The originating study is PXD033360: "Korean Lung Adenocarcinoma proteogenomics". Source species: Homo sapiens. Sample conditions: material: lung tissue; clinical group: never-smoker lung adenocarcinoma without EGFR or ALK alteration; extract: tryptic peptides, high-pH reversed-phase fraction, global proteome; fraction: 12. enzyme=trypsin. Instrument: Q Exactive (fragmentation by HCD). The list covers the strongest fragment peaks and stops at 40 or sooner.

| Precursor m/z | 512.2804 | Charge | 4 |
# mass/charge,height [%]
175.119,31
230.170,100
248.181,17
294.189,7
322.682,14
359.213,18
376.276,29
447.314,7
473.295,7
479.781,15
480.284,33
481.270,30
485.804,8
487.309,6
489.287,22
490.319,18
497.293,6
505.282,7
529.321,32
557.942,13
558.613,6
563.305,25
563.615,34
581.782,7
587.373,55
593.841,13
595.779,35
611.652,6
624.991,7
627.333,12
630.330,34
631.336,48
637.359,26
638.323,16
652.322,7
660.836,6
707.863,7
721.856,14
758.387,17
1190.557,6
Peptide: (+229.16)-EERESESGGLRPNK(+229.16) - 99%
Mods: a TMT 6/10/11-plex tag on the N-terminus and a TMT 6/10/11-plex tag on K14; Molecular formula: C79[13C]8H146N24[15N]2O30; Error: +0.9 ppm; Explained intensity: 53%; Backbone bonds with an ion: 11 of 13; Source protein: Mediator of RNA polymerase II transcription subunit 8 (MED8, Q96G25); Precursor neutral mass: 2045.092 Da; Stretches of unproven order: E2-R3
Ions assigned: y1 376.276 | y2 490.319 | y3 587.373 | y3++ 294.189 | y7++ 485.804 | y8++ 529.321 | y9++ 593.841 | y10++ 637.359 | y13+++ 563.305 | b1 359.213 | b3++ 322.682 | b9 1190.557 | b9++ 595.779 | b10++ 652.322 | y2-NH3 473.295 | b3-NH3 627.333 | b11-NH3++ 721.856 | whole tag 230.170